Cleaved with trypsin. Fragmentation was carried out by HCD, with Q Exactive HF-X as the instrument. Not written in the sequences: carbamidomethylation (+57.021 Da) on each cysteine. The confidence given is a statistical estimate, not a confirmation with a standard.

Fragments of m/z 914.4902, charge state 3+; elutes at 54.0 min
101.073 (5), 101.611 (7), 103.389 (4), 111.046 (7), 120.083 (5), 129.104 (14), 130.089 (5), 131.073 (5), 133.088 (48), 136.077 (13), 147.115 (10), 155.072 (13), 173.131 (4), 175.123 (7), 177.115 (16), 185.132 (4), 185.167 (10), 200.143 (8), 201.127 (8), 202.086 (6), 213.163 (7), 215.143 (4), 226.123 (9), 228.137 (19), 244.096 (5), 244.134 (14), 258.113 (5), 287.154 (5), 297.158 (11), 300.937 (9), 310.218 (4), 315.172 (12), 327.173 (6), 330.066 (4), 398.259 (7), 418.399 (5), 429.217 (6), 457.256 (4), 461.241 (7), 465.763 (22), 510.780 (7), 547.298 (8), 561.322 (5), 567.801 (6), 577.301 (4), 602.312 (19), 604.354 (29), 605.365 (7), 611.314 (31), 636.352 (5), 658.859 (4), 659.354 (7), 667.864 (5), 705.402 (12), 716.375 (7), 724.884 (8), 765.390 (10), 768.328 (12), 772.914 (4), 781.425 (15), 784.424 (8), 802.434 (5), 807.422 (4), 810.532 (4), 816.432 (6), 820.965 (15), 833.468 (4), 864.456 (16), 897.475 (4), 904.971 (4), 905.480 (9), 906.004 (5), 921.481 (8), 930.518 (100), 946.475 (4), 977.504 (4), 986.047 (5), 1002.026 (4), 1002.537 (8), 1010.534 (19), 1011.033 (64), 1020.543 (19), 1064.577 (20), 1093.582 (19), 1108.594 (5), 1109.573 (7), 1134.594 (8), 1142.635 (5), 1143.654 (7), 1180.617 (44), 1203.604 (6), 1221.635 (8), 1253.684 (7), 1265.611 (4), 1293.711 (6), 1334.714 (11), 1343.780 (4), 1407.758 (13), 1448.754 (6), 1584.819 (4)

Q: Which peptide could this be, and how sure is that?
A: RLQYGM[Oxidation]VGVNSINISYPQTPFGGVK, 99%

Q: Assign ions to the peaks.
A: immonium Q at 101.073 | immonium F at 120.083 | y(1)-H2O at 129.104 | y(1)-NH3 at 130.089 | immonium Y at 136.077 | y(1) at 147.115 | internal-SI-CO at 173.131 | internal-IN-CO at 200.143 | internal-SI at 201.127 | internal-NS at 202.086 | internal-PQ at 226.123 | internal-IN at 228.137 | internal-NSI-H2O at 297.158 | internal-NSI at 315.172 | internal-PQT at 327.173 | b(3) at 398.259 | internal-NSIN at 429.217 | b(8)^2 at 461.241 | y(9)^2 at 465.763 | b(9)^2 at 510.780 | y(10)^2 at 547.298 | b(4) at 561.322 | b(10)^2 at 567.801 | b(11)-H2O^2 at 602.312 | y(6) at 604.354 | b(11)^2 at 611.314 | b(12)-H2O^2 at 658.859 | b(12)^2 at 667.864 | y(7) at 705.402 | b(13)-NH3^2 at 716.375 | b(13)^2 at 724.884 | b(6) at 765.390 | b(14)-NH3^2 at 772.914 | b(14)^2 at 781.425 | y(8)-NH3 at 816.432 | y(8) at 833.468 | b(7) at 864.456 | b(16)-H2O^2 at 897.475 | b(8) at 921.481 | y(9) at 930.518 | b(17)-NH3^2 at 946.475 | b(9)-H2O at 1002.537 | b(9) at 1020.543 | y(10) at 1093.582 | b(20)-NH3^2 at 1109.573 | b(10) at 1134.594 | y(11) at 1180.617 | b(11)-H2O at 1203.604 | b(11) at 1221.635 | y(12) at 1293.711 | b(12) at 1334.714 | y(13) at 1407.758 | b(13) at 1448.754

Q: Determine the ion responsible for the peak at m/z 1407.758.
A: Peak at m/z 1407.758, assigned y(13): the last 13 residues (NISYPQTPFGGVK), charge 1+.